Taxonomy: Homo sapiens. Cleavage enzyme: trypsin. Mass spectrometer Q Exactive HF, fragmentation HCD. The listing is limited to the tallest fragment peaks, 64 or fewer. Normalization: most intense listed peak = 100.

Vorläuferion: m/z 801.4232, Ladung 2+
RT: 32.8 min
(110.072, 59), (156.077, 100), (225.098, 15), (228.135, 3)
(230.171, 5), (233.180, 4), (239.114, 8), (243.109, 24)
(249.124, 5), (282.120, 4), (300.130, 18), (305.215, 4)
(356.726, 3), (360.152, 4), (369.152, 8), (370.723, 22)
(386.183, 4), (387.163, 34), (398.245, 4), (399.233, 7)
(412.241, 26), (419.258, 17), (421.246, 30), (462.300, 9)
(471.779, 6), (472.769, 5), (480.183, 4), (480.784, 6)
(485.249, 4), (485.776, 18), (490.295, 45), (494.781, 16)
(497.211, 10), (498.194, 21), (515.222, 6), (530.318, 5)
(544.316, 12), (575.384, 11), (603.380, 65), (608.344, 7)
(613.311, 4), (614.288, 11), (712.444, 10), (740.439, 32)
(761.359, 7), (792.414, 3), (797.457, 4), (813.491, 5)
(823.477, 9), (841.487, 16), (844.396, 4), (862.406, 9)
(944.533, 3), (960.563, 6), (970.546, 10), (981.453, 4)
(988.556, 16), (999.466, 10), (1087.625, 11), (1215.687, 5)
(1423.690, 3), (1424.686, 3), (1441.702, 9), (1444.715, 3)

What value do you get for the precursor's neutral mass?
That works out to 1600.832 Da: (m/z − 1.00728) × 2.

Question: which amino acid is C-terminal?
Histidine [H].

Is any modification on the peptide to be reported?
Modified: yes (a TMTpro tag on the N-terminus).

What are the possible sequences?
(+304.21)-NAIHTFVQSGSH (0.99)

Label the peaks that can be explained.
156.077,y1
603.380,b3
110.072,Imm-H
490.295,b2
387.163,y4
740.439,b4
243.109,y2
498.194,y5-NH3
485.776,b6-H2O 2+
300.130,y3
419.258,b1
988.556,b6
494.781,b6 2+
841.487,b5
225.098,y2-H2O
544.316,b7 2+
1087.625,b7
575.384,a3
614.288,y6
999.466,y9
712.444,a4
970.546,b6-H2O
497.211,y5-H2O
462.300,a2
862.406,y8
823.477,b5-H2O
369.152,y4-H2O
239.114,int(HT)
761.359,y7
608.344,b8 2+
960.563,a6
515.222,y5
813.491,a5
1215.687,b8
249.124,int(TF)
844.396,y8-H2O
305.215,intact tag
485.249,int(HTFV)
282.120,y3-H2O
360.152,int(QSGS)
386.183,int(HTF)
981.453,y9-H2O
228.135,int(VQ)
792.414,p-H2O 2+